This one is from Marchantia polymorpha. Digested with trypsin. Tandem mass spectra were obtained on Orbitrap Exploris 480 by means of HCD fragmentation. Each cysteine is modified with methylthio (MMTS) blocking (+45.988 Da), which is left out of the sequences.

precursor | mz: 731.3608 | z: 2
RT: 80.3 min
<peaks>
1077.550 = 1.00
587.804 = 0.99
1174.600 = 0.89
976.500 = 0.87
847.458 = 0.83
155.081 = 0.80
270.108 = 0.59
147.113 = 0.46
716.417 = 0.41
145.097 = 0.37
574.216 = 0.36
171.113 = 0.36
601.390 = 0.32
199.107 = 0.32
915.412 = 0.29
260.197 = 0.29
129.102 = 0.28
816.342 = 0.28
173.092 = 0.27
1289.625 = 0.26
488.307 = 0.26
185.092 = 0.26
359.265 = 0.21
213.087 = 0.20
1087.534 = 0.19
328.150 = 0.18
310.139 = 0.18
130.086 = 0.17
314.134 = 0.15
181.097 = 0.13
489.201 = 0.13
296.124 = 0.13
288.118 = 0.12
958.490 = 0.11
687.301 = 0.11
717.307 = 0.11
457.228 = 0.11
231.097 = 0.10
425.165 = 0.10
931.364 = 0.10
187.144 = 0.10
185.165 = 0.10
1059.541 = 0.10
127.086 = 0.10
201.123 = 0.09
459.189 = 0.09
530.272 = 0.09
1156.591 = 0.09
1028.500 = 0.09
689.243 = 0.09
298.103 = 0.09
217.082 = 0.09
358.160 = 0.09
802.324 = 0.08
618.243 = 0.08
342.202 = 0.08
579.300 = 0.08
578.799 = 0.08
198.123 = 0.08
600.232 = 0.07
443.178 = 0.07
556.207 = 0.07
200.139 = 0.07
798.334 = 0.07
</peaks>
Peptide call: ATDPTEMDIEVIK
Probability: 99%
Competing matches: none in contention
Chemical formula: C62H104N14O24S
Monoisotopic mass: 1460.7069 Da
Matched intensity: 85%
Cleavages seen: 11 of 12
Precursor neutral mass: 1460.707 Da
Residues the ladder does not order: A1-T2
Marked peaks: 129.102 (y1-H2O+), 130.086 (y1-NH3+), 145.097 (a2+), 147.113 (y1+), 155.081 (b2-H2O+), 171.113 (internal PT-CO), 173.092 (b2+), 181.097 (internal PT-H2O), 185.092 (internal DP-CO), 199.107 (internal PT), 213.087 (internal DP), 217.082 (internal TD), 231.097 (internal TE), 260.197 (y2+), 270.108 (b3-H2O+), 288.118 (b3+), 296.124 (internal TDP-H2O), 310.139 (internal PTE-H2O), 314.134 (internal TDP), 328.150 (internal PTE), 342.202 (internal IEV), 358.160 (internal DIE), 359.265 (y3+), 443.178 (internal DPTE), 457.228 (internal DIEV), 459.189 (internal PTEM), 488.307 (y4+), 489.201 (internal EMDI), 530.272 (y9-H2O++), 574.216 (internal PTEMD), 578.799 (y10-H2O++), 579.300 (y10-H2O++ isotope), 587.804 (y10++), 601.390 (y5+), 687.301 (internal PTEMDI), 716.417 (y6+), 847.458 (y7+), 958.490 (y8-H2O+), 976.500 (y8+), 1059.541 (y9-H2O+), 1077.550 (y9+), 1156.591 (y10-H2O+), 1174.600 (y10+), 1289.625 (y11+)